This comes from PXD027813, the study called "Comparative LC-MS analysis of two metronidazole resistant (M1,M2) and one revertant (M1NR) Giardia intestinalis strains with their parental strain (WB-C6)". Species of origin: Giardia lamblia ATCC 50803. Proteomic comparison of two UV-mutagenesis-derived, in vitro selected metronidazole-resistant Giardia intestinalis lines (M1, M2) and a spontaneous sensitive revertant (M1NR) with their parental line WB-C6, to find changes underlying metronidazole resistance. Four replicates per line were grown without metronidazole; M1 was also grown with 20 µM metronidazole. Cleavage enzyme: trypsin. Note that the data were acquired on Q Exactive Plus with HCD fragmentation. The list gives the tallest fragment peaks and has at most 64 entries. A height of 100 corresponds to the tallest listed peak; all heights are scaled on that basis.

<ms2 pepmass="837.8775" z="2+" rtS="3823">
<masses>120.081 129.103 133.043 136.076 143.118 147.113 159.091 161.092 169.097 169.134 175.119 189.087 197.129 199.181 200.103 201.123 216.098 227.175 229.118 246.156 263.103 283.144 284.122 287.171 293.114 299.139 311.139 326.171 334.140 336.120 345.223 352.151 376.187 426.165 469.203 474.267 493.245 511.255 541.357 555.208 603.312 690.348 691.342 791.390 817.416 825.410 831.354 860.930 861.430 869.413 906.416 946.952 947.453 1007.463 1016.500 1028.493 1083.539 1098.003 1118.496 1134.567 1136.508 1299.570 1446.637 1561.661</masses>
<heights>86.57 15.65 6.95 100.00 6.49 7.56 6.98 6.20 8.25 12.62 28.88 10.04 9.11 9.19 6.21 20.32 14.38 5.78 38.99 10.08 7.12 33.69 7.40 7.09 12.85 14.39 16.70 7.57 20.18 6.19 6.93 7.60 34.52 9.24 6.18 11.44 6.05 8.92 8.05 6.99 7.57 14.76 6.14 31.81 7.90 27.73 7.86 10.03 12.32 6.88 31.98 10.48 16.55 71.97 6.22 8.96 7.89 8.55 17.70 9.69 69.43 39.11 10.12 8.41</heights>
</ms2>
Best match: IDFYETDTSEEVAR
Confidence: near certain
Also possible: none
Modified residues: none
Molecular formula: C72H107N17O29
Precursor error: -1.0 ppm
Bond coverage: 13 of 13
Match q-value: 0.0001
Protein's organism: Giardia intestinalis
Peak identities:
120.081: Imm-F
136.076: Imm-Y
161.092: internal TS-CO
175.119: y1
189.087: internal TS
201.123: a2
229.118: b2
246.156: y2
263.103: internal DF
283.144: internal FY-CO
293.114: internal YE
311.139: internal FY
345.223: y3
376.187: b3
426.165: internal DFY
474.267: y4
555.208: internal DFYE
603.312: y5
690.348: y6
791.390: y7
906.416: y8
1007.463: y9
1118.496: y10-H2O
1136.508: y10
1299.570: y11
1446.637: y12
1561.661: y13